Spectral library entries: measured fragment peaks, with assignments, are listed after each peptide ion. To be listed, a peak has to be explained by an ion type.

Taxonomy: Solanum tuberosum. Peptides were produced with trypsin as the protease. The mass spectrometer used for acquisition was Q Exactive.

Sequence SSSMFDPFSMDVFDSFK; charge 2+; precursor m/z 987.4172
104.054 33 imm(M)
120.082 60 imm(F)
244.096 100 b3-H2O+
262.105 50 b3+
375.137 23 b4-H2O+
381.214 19 y3+
394.144 15 MFD internal
496.242 16 y4+
578.227 18 PFSMD internal
643.308 27 y5+
742.377 19 y6+
857.402 14 y7+
1075.477 19 y9+
1319.598 44 y11+
Probability: 0.99